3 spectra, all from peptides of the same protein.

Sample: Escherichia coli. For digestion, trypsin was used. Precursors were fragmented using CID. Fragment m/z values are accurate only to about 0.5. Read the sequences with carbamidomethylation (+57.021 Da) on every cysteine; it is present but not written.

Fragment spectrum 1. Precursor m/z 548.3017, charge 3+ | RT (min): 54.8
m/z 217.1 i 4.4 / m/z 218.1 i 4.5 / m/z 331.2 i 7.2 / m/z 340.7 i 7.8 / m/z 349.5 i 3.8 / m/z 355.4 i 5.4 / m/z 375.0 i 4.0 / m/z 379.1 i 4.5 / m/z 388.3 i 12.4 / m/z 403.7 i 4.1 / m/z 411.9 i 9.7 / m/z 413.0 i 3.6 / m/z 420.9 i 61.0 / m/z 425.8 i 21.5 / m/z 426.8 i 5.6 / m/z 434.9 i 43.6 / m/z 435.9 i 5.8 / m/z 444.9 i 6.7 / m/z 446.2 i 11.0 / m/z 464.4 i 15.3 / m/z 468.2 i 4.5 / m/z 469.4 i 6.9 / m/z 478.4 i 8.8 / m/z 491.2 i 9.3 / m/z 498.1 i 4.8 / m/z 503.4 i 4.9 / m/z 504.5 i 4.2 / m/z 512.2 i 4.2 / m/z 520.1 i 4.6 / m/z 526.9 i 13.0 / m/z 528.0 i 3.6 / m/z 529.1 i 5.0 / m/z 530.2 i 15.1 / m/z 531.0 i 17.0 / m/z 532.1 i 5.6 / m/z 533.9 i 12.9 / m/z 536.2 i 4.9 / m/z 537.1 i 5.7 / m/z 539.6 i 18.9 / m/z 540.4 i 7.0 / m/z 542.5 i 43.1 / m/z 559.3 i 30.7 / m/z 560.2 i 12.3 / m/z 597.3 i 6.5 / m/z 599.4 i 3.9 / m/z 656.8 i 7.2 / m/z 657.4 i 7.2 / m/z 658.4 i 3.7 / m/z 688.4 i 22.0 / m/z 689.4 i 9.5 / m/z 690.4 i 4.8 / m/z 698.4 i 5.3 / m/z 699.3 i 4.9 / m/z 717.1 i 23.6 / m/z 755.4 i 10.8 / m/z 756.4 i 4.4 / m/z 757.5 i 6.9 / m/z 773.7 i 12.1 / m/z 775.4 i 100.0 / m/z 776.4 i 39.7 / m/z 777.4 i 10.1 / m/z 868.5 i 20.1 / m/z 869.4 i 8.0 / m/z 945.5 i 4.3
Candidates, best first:
* PLKEETGISELDIAK	near certain, 99%
Fragment assignments:
m/z 218.1: y2
m/z 331.2: y3
m/z 446.2: y4
m/z 559.3: y5
m/z 688.4: y6
m/z 775.4: y7
m/z 388.3: y7++
m/z 444.9: y8++
m/z 945.5: y9
m/z 717.1: y13++
m/z 773.7: y14++
m/z 468.2: b4
m/z 597.3: b5
m/z 698.4: b6
m/z 755.4: b7
m/z 868.5: b8
m/z 434.9: b8++
m/z 599.4: b11++
m/z 656.8: b12++
m/z 464.4: y9-H2O++
m/z 425.8: b8-H2O++
m/z 533.9: b10-H2O++
m/z 478.4: b9++ or y13+++
m/z 542.5: precursor-H2O+++
m/z 560.2: y5 iso1
m/z 689.4: y6 iso1
m/z 756.4: b7 iso1
m/z 776.4: y7 iso1
m/z 869.4: b8 iso1

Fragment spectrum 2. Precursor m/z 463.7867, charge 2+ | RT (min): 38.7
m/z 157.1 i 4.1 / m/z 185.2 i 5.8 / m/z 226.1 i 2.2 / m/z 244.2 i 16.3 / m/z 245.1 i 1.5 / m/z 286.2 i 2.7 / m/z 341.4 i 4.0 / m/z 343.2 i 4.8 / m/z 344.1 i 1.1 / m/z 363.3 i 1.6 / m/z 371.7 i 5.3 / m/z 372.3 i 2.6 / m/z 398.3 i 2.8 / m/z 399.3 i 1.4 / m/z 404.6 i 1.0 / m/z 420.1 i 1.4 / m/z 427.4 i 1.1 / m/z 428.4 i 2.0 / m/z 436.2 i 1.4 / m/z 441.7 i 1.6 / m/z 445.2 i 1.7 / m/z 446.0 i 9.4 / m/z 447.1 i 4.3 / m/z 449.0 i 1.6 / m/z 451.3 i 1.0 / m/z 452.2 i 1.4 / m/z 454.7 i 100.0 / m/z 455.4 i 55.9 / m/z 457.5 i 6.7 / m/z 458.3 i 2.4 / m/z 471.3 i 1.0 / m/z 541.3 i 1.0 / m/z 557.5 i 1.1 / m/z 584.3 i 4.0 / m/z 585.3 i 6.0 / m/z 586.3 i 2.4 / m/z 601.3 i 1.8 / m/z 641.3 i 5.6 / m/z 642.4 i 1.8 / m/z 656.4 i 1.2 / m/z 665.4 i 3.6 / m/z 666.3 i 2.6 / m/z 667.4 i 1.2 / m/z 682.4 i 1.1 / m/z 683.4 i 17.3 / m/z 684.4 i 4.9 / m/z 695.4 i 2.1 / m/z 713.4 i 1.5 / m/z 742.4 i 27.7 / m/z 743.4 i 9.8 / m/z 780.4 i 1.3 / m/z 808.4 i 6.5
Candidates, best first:
* ALTGQIVPK	near certain, 99%
Fragment assignments:
m/z 244.2: y2
m/z 641.3: y6
m/z 742.4: y7
m/z 371.7: y7++
m/z 428.4: y8++
m/z 185.2: b2
m/z 286.2: b3
m/z 683.4: b7
m/z 226.1: y2-H2O
m/z 665.4: b7-H2O
m/z 157.1: a2
m/z 454.7: precursor-H2O++
m/z 642.4: y6 iso1
m/z 684.4: b7 iso1
m/z 743.4: y7 iso1

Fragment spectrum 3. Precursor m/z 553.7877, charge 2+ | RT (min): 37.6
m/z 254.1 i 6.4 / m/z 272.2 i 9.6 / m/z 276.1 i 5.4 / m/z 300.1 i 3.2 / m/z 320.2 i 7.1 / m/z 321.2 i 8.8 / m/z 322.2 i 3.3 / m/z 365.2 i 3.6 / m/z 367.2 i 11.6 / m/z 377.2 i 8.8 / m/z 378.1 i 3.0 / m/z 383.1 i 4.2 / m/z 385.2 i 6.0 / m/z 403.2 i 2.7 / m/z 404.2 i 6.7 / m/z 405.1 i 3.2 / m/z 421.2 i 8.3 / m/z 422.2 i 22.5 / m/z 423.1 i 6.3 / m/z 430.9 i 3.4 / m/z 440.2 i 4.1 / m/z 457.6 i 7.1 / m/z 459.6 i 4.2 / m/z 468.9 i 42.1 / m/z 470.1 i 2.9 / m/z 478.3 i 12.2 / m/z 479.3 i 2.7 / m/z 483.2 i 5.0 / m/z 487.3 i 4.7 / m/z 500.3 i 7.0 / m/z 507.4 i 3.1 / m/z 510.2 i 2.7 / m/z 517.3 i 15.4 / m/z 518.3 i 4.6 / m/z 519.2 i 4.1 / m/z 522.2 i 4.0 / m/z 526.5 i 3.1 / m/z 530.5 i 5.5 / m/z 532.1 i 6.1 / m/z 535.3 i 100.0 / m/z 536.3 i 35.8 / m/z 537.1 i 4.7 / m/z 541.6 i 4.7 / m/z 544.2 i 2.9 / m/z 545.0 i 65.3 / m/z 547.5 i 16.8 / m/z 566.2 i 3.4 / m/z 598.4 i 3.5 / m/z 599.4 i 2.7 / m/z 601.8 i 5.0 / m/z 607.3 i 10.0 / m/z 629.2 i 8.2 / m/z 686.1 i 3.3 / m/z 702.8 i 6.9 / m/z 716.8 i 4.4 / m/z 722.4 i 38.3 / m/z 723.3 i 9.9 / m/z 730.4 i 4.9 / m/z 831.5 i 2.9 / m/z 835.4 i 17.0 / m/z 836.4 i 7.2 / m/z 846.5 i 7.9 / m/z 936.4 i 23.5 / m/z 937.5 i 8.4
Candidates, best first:
* GITLDETTTR	near certain, 99%
Fragment assignments:
m/z 276.1: y2
m/z 377.2: y3
m/z 478.3: y4
m/z 607.3: y5
m/z 722.4: y6
m/z 835.4: y7
m/z 936.4: y8
m/z 468.9: y8++
m/z 272.2: b3
m/z 385.2: b4
m/z 500.3: b5
m/z 629.2: b6
m/z 730.4: b7
m/z 831.5: b8
m/z 254.1: b3-H2O
m/z 367.2: b4-H2O
m/z 545.0: precursor-H2O++
m/z 378.1: y3 iso1
m/z 479.3: y4 iso1
m/z 723.3: y6 iso1
m/z 836.4: y7 iso1
m/z 937.5: y8 iso1

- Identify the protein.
  Glycine dehydrogenase (decarboxylating) (gcvP, Q8XD33).

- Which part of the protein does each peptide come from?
  ALTGQIVPK (40-48), GITLDETTTR (421-430), PLKEETGISELDIAK (821-835).

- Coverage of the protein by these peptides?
  4%, that is 34 of 957 residues.